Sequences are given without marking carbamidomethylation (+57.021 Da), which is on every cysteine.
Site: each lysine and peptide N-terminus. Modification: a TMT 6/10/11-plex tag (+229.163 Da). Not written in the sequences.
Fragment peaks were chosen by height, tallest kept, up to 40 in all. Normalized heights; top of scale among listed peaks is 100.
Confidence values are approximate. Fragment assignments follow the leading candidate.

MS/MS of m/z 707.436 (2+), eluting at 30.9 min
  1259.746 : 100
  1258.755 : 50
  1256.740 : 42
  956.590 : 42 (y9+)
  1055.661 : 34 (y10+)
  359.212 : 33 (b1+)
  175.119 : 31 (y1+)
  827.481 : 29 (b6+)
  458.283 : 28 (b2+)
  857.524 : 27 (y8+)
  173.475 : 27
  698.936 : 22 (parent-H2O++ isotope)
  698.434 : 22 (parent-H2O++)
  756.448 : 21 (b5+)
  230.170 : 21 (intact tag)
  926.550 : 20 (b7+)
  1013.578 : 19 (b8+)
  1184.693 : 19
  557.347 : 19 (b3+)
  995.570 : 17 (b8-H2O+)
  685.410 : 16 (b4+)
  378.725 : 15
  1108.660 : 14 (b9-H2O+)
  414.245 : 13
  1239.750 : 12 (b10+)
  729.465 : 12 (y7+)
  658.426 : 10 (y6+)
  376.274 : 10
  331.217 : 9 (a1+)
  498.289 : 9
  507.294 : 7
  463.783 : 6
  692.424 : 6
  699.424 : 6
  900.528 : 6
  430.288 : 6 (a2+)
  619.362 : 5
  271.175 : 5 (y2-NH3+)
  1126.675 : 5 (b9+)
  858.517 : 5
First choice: EVVQAAVSLIR (0.99)
Mods: only the fixed ones
Molecular formula: C60[13C]4H113N16[15N]O18
Explained intensity: 59%
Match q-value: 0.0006
Protein: MIR domain-containing protein (CHLRE_16g665450v5, A0A2K3CTW4)
Position in protein: 766-776
Neutral mass: 1412.857 Da

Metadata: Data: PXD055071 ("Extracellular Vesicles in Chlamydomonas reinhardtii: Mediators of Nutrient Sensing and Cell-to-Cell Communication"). The sample is from Chlamydomonas reinhardtii. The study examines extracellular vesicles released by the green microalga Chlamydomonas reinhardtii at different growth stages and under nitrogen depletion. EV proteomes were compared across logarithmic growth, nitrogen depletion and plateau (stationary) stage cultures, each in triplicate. The sample: material: extracellular vesicles from culture medium. Digest: trypsin. For these measurements the instrument was Orbitrap Fusion and fragmentation was done by HCD.